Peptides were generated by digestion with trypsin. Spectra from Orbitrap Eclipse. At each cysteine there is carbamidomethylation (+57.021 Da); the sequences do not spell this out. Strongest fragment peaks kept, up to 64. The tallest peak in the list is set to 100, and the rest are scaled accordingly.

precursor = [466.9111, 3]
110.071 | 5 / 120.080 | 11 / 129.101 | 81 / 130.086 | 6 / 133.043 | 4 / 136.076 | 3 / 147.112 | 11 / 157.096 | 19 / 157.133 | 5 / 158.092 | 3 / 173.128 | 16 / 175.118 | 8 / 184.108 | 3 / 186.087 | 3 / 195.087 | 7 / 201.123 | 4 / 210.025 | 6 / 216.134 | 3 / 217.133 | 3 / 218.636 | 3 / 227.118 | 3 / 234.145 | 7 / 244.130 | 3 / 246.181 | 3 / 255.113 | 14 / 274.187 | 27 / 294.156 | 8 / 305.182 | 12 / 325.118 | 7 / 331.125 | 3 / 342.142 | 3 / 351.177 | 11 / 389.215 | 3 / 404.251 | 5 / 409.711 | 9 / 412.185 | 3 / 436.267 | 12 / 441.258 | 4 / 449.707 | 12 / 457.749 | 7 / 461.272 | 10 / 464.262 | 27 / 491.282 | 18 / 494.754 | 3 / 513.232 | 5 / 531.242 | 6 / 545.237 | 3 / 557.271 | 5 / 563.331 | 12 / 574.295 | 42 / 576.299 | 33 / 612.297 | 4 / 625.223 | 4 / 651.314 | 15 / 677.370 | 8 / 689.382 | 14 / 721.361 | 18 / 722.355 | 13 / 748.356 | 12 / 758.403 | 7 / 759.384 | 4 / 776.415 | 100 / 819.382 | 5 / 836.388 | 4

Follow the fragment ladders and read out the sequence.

For the precursor at m/z 466.9111 in charge state 3+, the neutral mass is 1397.711 Da.

y series, read from the C-terminus, starting from water plus a proton (19.018):
y1 147.112: +128.094 = K
y2 234.145: +87.033 = S
y3 305.182: +71.037 = A
y4 404.251: +99.069 = V
y5 491.282: +87.031 = S
y6 651.314: +160.032 = C(+57.02)
y7 722.355: +71.041 = A
y8 836.388: +114.033 = N
Beyond the last y ion, up to the whole peptide (MH+): 562.33 = a gap (residues unknown)

Take a proton (1.007) as the start and read the b series from the N-terminus:
b2 195.087: +194.080 = a mass that would fit G + H
b3 294.156: +99.069 = V
b4 351.177: +57.021 = G
b5 464.262: +113.085 = L/I
b6 563.331: +99.069 = V
b7 677.370: +114.039 = N

What the steps support is <gap 194.080>VGLVNACSVASK; they leave the rest open. Any L could be I.

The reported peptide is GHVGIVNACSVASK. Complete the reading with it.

194.080 Da is GH, whose residues add up to 194.080.
The whole peptide comes to 1397.709 Da, against 1397.711 measured.

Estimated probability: 99%
Interpreted peaks:
147.112 y1+
234.145 y2+
305.182 y3+
404.251 y4+
491.282 y5+
651.314 y6+
722.355 y7+
836.388 y8+
195.087 b2+
294.156 b3+
351.177 b4+
464.262 b5+
563.331 b6+
677.370 b7+
129.101 y1-H2O+
130.086 y1-NH3+
216.134 y2-H2O+
436.267 a5+
110.071 immonium H
133.043 immonium C(cam)